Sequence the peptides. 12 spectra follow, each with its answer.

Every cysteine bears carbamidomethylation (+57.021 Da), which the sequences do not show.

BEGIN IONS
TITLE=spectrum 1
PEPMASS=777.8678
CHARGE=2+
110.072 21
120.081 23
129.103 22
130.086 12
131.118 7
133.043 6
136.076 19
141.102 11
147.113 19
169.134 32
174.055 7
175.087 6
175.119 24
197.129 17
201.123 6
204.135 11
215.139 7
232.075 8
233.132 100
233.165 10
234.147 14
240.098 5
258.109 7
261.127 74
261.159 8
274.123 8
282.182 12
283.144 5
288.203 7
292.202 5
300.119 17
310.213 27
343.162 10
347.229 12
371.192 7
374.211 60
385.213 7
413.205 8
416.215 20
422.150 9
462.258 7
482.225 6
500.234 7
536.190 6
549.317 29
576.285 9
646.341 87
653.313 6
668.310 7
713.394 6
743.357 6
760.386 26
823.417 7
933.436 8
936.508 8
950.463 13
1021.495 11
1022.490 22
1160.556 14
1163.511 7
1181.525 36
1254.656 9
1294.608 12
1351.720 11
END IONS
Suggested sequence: M(ox)LICAW(kyn)NPSDLSK (0.90)
Matched intensity: 61%
Stretches of unproven order: M1-L2, P8-S9
Marked peaks:
ion	m/z
y1-H2O	129.103
y1-NH3	130.086
Imm-C(cam)	133.043
y1	147.113
b2-CH4SO	197.129
int(LS)	201.123
int(CA)	232.075
a2	233.132
y2	234.147
b2	261.127
int(IC)	274.123
int(PSD)	300.119
b3-CH4SO	310.213
y3	347.229
b3	374.211
int(PSDL)	413.205
int(CAW(kyn))	422.150
y4	462.258
int(PSDLS)	500.234
int(CAW(kyn)N)	536.190
y6	646.341
y7-NH3	743.357
y7	760.386
y8-NH3	933.436
y8	950.463
y9	1021.495
y10-H2O	1163.511
y10	1181.525
y11	1294.608

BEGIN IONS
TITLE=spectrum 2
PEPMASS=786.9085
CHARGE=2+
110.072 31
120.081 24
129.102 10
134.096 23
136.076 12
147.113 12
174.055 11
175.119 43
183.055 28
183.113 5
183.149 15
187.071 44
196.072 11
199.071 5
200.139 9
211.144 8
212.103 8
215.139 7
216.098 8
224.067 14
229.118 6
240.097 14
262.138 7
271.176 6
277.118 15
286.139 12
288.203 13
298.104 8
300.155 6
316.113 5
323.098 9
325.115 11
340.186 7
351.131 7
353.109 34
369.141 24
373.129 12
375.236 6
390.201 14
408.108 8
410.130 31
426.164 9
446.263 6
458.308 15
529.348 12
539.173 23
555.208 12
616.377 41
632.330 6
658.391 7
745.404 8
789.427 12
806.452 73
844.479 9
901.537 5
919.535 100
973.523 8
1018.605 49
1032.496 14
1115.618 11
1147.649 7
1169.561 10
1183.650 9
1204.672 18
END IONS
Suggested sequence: QSSSPLEVLADLADK (0.90)
Matched intensity: 10%
Stretches of unproven order: Q1-S2, P5-L6, A10-D11, L12-A13
Marked peaks:
ion	m/z
y1-H2O	129.102
y1	147.113
b2-NH3	199.071
b2	216.098
y2	262.138
b4-NH3	373.129
y4	446.263
y6	632.330
y7	745.404
y8	844.479
y9	973.523
y11	1183.650

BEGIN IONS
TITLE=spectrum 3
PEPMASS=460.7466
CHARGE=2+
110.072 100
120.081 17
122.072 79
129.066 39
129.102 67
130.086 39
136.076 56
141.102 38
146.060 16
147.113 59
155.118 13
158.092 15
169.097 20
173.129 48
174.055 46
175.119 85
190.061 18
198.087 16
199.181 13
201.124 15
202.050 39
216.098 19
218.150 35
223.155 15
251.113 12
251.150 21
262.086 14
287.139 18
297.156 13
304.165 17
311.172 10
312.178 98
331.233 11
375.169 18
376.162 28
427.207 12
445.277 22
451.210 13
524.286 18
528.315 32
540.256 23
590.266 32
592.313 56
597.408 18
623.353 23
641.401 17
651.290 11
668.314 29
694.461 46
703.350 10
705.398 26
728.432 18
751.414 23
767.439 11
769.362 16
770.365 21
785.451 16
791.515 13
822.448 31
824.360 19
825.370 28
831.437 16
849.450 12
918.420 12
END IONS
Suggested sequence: AGSLM(ox)NLAK (0.99)
Matched intensity: 33%
Stretches of unproven order: none
Marked peaks:
ion	m/z
b2	129.066
y1-H2O	129.102
y1-NH3	130.086
y1	147.113
b3-H2O	198.087
y2-NH3	201.124
b3	216.098
y2	218.150
b4-H2O	311.172
y3	331.233
int(LM(ox)N)	375.169
y4	445.277
y5-CH4SO	528.315
b6	590.266
y5	592.313
y6-CH4SO	641.401
b7	703.350
y6	705.398
y7-CH4SO	728.432
y8-CH4SO	785.451
y8-H2O	831.437
y8	849.450

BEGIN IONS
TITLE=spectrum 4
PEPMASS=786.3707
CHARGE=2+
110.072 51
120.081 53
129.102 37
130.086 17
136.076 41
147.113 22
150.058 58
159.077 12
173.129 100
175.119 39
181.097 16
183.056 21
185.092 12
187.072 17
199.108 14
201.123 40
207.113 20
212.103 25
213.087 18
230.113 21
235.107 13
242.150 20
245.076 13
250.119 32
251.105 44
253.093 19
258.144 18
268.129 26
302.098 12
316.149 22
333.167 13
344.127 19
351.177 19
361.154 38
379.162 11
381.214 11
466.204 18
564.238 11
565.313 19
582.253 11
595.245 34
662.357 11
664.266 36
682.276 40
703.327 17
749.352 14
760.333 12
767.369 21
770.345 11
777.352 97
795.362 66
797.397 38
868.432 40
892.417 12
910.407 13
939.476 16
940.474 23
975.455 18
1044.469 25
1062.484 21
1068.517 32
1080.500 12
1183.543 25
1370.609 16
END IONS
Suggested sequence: NVHDESLPTSIQTM (0.99)
Matched intensity: 32%
Stretches of unproven order: N1-H3, T9-S10
Marked peaks:
ion	m/z
Imm-H	110.072
y1	150.058
y2	251.105
b3-H2O	333.167
b3	351.177
y3-H2O	361.154
y3	379.162
b4	466.204
b5	595.245
b6-H2O	664.266
b6	682.276
b13-NH3++	703.327
a7	767.369
b7	795.362
b8	892.417
b9-H2O	975.455
b10-H2O	1062.484
b10	1080.500

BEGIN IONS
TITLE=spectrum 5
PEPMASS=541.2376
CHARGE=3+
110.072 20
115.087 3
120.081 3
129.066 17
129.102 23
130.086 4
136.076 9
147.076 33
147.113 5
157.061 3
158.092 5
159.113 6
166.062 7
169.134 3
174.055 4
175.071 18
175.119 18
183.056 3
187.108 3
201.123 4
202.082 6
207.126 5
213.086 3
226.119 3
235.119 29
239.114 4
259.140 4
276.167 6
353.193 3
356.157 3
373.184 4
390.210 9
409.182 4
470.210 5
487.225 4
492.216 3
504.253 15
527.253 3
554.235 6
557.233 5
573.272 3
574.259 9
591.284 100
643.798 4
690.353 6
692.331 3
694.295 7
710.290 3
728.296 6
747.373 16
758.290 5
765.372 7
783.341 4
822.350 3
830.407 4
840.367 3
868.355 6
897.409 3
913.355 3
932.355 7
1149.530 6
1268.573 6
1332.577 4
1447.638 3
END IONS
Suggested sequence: SSPHTW(diox)M(ox)GVSNNTR (0.90)
Matched intensity: 72%
Stretches of unproven order: P3-H4, T5-W6
Marked peaks:
ion	m/z
Imm-H	110.072
a2	147.076
b2-H2O	157.061
y1-NH3	158.092
int(VS-CO)	159.113
b2	175.071
y1	175.119
int(VS)	187.108
int(SN)	202.082
int(PH-CO)	207.126
int(PH)	235.119
int(HT)	239.114
y2-NH3	259.140
y2	276.167
y3-NH3	373.184
y3	390.210
b4	409.182
y4-NH3	487.225
b5-H2O	492.216
y4	504.253
int(PHTW(diox))	554.235
y5-H2O	573.272
y5-NH3	574.259
y5	591.284
y6	690.353
b6-H2O	710.290
b6	728.296
y7	747.373
int(PHTW(diox)M(ox)G)	758.290
y8-CH4SO	830.407
b8-CH4SO	868.355
b8	932.355
y10-CH4SO	1149.530
y11-H2O	1332.577
y12	1447.638

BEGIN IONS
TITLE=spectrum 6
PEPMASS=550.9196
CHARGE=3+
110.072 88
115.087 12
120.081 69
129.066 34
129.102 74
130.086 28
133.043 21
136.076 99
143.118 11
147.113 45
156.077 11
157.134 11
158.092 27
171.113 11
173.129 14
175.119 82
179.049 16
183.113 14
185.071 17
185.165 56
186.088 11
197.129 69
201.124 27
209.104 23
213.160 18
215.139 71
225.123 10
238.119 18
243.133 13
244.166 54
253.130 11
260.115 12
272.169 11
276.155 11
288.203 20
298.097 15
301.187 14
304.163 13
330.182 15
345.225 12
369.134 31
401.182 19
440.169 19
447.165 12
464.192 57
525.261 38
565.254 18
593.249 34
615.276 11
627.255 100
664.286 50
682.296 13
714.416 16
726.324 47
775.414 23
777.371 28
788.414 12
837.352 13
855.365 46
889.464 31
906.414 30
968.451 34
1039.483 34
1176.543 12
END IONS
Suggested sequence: EIACHAIEVYCER isolated at M+1 (0.99)
Matched intensity: 53%
Stretches of unproven order: E1-I2, A3-C4
Marked peaks:
ion	m/z
Imm-H	110.072
Imm-C(cam)	133.043
Imm-Y	136.076
y1-NH3	158.092
y1	175.119
int(HA)	209.104
a2	215.139
b2-H2O	225.123
b2	243.133
int(CH)	298.097
y2	304.163
int(ACH)	369.134
int(ACHA)	440.169
y3-NH3	447.165
y3	464.192
b5-H2O	593.249
y4	627.255
b6-H2O	664.286
b6	682.296
y5	726.324
b7-H2O	777.371
y6-H2O	837.352
y6	855.365
b8-H2O	906.414
y7	968.451
y8	1039.483
y9	1176.543

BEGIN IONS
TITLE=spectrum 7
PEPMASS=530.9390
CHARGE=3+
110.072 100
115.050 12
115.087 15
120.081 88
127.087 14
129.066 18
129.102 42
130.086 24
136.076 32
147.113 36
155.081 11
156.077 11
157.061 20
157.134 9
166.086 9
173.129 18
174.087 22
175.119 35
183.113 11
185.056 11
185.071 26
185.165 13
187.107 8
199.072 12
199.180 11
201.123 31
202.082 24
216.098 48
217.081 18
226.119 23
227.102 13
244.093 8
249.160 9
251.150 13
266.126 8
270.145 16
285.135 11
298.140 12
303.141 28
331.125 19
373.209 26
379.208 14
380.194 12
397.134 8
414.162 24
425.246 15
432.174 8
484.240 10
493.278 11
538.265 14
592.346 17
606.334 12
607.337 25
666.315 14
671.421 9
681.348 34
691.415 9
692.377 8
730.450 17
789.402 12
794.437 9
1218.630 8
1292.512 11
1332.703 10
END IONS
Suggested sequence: NSGPQAELLHQIHF (0.90)
Matched intensity: 31%
Stretches of unproven order: N1-S2, P4-L8, H10-I12
Marked peaks:
ion	m/z
Imm-H	110.072
Imm-F	120.081
y1	166.086
a2	174.087
b2-NH3	185.056
b2	202.082
y2-H2O	285.135
y2	303.141
int(LHQ)	379.208
int(ELLH)	493.278
y5	681.348
y6	794.437
y10-NH3	1218.630
y11	1332.703

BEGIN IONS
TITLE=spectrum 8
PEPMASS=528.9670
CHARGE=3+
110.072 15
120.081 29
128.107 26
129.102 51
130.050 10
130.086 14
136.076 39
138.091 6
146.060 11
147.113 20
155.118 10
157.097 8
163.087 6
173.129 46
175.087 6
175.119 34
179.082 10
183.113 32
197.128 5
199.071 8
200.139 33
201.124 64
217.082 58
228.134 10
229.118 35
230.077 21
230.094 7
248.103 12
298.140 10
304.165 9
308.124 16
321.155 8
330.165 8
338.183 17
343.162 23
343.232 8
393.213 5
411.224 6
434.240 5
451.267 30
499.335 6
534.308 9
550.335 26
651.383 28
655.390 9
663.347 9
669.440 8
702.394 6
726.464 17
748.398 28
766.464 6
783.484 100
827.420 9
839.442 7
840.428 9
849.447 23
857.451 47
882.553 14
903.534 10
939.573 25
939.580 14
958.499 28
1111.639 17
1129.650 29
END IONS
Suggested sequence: LDNIW(kyn)GVGGGIRPVK (0.90)
Matched intensity: 34%
Stretches of unproven order: L1-D2, G10-I11, P13-V14
Marked peaks:
ion	m/z
y1-H2O	129.102
y1-NH3	130.086
y1	147.113
a2	201.124
int(GGI)	228.134
b2	229.118
b3	343.162
y3	343.232
y4	499.335
y6	669.440
y7	726.464
y8-NH3	766.464
y8	783.484
y9	882.553
y10	939.573
y11	1129.650

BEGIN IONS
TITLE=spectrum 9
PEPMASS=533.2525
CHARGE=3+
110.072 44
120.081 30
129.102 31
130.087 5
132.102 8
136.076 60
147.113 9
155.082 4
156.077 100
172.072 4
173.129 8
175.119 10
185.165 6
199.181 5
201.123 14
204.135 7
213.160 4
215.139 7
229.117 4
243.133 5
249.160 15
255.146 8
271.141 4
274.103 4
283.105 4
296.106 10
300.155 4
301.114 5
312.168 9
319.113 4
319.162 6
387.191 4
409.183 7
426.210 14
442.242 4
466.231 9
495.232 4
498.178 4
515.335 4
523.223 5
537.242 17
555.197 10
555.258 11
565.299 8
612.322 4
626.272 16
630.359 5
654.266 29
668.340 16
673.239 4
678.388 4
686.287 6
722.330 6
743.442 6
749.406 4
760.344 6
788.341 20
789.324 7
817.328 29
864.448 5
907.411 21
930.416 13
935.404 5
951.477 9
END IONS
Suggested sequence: MNDHGVYLLENGVH (0.99)
Matched intensity: 55%
Source protein: Protein transport protein Sec24C isoform X1 (LOC118280581, A0A9R0ERW4)
Stretches of unproven order: M1-H4
Marked peaks:
ion	m/z
Imm-H	110.072
Imm-Y	136.076
y1	156.077
int(NG)	172.072
int(LE-CO)	215.139
int(LE)	243.133
y2	255.146
int(NGV)	271.141
int(ENG-H2O)	283.105
int(ENG)	301.114
y3	312.168
y4-NH3	409.183
y4	426.210
b4	498.178
y5-H2O	537.242
b5	555.197
y5	555.258
a6	626.272
b6	654.266
y6	668.340
b7	817.328
b8	930.416

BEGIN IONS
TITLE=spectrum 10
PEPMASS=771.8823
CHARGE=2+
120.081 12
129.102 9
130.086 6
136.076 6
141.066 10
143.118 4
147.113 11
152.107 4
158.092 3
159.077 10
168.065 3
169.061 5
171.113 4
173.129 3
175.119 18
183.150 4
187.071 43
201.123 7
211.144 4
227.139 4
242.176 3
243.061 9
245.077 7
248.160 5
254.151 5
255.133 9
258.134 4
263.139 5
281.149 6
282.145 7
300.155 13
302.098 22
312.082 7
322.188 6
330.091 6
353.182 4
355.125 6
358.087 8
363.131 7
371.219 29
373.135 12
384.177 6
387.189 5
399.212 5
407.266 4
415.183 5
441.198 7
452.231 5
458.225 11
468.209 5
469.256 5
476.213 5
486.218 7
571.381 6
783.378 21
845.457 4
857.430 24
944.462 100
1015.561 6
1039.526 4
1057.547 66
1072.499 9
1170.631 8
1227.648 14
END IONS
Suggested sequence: ADEGLISGW(diox)LFFR (0.85); else other (0.15)
Matched intensity: 68%
Stretches of unproven order: A1-D2, G8-L10
Marked peaks:
ion	m/z
Imm-F	120.081
int(GL-CO)	143.118
y1-NH3	158.092
a2	159.077
b2-H2O	169.061
int(GL)	171.113
int(IS-CO)	173.129
y1	175.119
b2	187.071
int(IS)	201.123
int(DE)	245.077
int(EGL-H2O)	282.145
int(EGL)	300.155
int(DEG)	302.098
y2	322.188
b4-H2O	355.125
int(SGW(diox))	363.131
b4	373.135
int(DEGL)	415.183
y3-NH3	452.231
a5	458.225
b5-H2O	468.209
y3	469.256
int(ISGW(diox))	476.213
b5	486.218
y5-NH3	783.378
y6	857.430
y7	944.462
y8	1057.547
y9	1170.631
y10	1227.648

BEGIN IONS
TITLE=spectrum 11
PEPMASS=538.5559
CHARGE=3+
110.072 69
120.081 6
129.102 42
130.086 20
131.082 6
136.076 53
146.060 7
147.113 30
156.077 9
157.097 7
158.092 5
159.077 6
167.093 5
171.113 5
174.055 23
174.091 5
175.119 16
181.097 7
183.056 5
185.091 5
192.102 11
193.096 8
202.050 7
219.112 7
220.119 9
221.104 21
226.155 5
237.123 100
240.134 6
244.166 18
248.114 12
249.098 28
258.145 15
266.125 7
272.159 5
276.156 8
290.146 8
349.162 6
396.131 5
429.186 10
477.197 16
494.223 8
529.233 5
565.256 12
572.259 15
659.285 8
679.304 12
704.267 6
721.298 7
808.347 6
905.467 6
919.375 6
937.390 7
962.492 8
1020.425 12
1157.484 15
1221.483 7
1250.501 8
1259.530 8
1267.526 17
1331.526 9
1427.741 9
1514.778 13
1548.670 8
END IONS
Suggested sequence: TYQHM(ox)EENAW(diox)EK (0.85); else other (0.15)
Matched intensity: 54%
Stretches of unproven order: T1-Q3, H4-M5
Marked peaks:
ion	m/z
Imm-H	110.072
y1-H2O	129.102
y1-NH3	130.086
Imm-Y	136.076
y1	147.113
a2	237.123
y2-H2O	258.145
int(QH)	266.125
y2	276.156
int(YQH)	429.186
y3-NH3	477.197
y3	494.223
y4	565.256
y5	679.304
y6	808.347
y7-H2O	919.375
y7	937.390
y8-CH4SO	1020.425
y9-CH4SO	1157.484
y9	1221.483
y10-H2O	1331.526

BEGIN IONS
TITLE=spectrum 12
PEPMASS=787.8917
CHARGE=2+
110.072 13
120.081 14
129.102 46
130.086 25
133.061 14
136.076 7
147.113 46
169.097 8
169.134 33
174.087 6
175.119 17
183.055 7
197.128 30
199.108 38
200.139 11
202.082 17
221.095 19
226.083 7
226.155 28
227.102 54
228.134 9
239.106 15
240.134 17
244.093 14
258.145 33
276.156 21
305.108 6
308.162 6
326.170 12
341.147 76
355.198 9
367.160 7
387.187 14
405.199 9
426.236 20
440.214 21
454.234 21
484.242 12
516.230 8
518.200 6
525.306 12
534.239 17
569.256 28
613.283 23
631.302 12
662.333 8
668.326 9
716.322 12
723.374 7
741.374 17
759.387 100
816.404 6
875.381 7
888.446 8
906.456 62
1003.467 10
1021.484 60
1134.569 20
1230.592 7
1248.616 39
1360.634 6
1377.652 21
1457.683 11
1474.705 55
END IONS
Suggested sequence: VPENIDFPKEEEK isolated at M+1 (0.99)
Matched intensity: 82%
Source protein: Isoleucine--tRNA ligase, cytoplasmic (LOC118274277, A0A2H1W1Y2)
Stretches of unproven order: none
Marked peaks:
ion	m/z
Imm-F	120.081
y1-H2O	129.102
y1-NH3	130.086
y1	147.113
a2	169.134
b2	197.128
int(PE-CO)	199.108
int(NI-CO)	200.139
int(EN-H2O)	226.083
int(PK)	226.155
int(PE)	227.102
int(NI)	228.134
int(EN)	244.093
y2-H2O	258.145
y2	276.156
b3-H2O	308.162
b3	326.170
int(PEN)	341.147
int(PKE)	355.198
y3-H2O	387.187
y3	405.199
b4	440.214
int(PKEE)	484.242
y4-H2O	516.230
y4	534.239
int(PENID)	569.256
int(PKEEE)	613.283
y5	662.333
b6	668.326
int(PENIDF)	716.322
y6-H2O	741.374
y6	759.387
y7-H2O	888.446
y7	906.456
y8-H2O	1003.467
y8	1021.484
y9	1134.569
y10-H2O	1230.592
y10	1248.616
y11-NH3	1360.634
y11	1377.652
y12-NH3	1457.683
y12	1474.705

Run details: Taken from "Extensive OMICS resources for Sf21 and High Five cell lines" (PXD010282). Species in the dataset: Spodoptera frugiperda and Trichoplusia ni. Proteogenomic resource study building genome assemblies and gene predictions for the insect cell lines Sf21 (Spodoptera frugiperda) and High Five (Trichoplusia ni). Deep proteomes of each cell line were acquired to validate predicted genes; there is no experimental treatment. The digest was prepared with trypsin. Processing: isotope clusters collapsed and converted to charge 1; other peaks left as measured.